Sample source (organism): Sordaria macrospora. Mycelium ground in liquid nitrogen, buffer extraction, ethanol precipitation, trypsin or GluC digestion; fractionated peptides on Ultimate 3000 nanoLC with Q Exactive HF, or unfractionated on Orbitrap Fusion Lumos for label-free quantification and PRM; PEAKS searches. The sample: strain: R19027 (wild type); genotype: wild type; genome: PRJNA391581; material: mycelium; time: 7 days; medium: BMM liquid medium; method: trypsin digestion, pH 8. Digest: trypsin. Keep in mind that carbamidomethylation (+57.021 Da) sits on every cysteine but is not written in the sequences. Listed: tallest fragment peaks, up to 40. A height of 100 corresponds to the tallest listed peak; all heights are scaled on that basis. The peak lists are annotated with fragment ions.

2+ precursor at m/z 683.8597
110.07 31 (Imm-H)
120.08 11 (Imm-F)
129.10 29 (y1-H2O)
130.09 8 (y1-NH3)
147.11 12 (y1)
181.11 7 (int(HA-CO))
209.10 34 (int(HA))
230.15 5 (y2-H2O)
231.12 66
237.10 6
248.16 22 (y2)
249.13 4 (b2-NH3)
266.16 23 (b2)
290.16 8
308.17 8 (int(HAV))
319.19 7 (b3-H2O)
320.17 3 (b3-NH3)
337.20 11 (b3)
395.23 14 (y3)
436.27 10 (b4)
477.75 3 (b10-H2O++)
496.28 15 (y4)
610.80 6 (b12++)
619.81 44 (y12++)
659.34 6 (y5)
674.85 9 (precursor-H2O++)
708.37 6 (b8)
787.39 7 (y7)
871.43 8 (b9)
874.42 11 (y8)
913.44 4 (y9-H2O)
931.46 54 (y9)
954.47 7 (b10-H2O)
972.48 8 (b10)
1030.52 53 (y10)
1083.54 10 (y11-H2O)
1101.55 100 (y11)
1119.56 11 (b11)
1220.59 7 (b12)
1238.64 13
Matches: {"KHAVGSGAYTFTK": "99%"}
Mods: none
Monoisotopic mass: 1365.7041 Da
Precursor mass error: +0.5 ppm
Explained intensity: 87%
Cleavages seen: 11 of 12
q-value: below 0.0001
Species: Sordaria macrospora
Observed mass: 1365.705 Da
Residues whose order the peaks leave open: G7-A8